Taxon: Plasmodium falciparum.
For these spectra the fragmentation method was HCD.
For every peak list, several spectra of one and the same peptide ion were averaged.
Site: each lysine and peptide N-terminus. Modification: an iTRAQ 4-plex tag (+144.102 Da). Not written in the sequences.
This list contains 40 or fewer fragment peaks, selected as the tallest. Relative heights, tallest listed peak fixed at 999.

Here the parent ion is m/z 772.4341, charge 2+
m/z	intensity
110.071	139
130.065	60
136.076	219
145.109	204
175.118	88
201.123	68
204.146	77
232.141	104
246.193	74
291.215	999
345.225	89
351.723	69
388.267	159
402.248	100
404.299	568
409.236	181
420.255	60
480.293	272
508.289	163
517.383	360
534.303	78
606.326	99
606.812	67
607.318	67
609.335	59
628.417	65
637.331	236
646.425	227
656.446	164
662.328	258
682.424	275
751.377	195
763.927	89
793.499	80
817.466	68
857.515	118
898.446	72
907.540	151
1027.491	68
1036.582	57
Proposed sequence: SLYENFELLK (confidence 99%)
Modifications: only the fixed ones; Theoretical neutral mass: 1542.8537 Da; Share of listed intensity explained: 67%; Backbone bonds with an ion: 9 of 9; Residues whose order the peaks leave open: none
What each peak is: 136.08 imm Y | 145.11 whole tag | 204.15 a1 | 232.14 b1 | 291.22 y1 | 345.23 b2 | 404.30 y2 | 480.29 a3 | 508.29 b3 | 517.38 y3 | 609.34 a4 | 628.42 y4-H2O | 637.33 b4 | 646.43 y4 | 751.38 b5 | 763.93 prec-NH3(2+) | 793.50 y5 | 898.45 b6 | 907.54 y6 | 1027.49 b7 | 1036.58 y7